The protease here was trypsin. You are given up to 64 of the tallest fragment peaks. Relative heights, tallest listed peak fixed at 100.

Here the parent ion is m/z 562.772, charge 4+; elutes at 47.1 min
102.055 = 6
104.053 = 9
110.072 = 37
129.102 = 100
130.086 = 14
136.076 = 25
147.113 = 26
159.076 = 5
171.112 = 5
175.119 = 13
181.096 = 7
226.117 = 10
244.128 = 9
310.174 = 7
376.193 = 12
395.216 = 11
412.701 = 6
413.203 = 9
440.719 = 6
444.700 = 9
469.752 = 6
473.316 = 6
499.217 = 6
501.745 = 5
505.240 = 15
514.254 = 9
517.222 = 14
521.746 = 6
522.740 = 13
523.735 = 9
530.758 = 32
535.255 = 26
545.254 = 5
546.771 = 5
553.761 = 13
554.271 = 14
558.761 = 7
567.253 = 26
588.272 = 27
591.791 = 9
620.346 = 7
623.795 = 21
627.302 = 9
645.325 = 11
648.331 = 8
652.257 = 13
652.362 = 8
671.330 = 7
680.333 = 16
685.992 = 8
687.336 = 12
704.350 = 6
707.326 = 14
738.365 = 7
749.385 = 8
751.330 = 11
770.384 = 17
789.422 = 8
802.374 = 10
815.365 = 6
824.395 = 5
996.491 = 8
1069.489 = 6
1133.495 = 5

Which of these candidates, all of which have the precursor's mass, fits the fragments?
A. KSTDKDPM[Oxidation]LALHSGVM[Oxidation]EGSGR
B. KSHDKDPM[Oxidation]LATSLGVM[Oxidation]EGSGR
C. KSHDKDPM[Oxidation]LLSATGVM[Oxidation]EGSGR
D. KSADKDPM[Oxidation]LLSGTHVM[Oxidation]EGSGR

(D)

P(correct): 99%
Fragment assignments: {"175.119": "y1", "376.193": "y4", "505.240": "y5", "751.330": "y7", "444.700": "y8^2", "523.735": "y10^2", "1133.495": "y11", "567.253": "y11^2", "623.795": "y12^2", "680.333": "y13^2", "802.374": "y15^2", "535.255": "y15^3", "707.326": "y20^3", "645.325": "b6", "501.745": "b9^2", "749.385": "b14^2", "588.272": "y6-CH4SO", "687.336": "y7-CH4SO", "824.395": "y8-CH4SO", "412.701": "y8-CH4SO^2", "591.791": "y12-CH4SO^2", "648.331": "y13-CH4SO^2", "671.330": "y13-H2O^2", "770.384": "y15-CH4SO^2", "627.302": "b6-H2O", "546.771": "precursor-CH4SO^4", "102.055": "Imm-E", "104.053": "Imm-M", "110.072": "Imm-H"}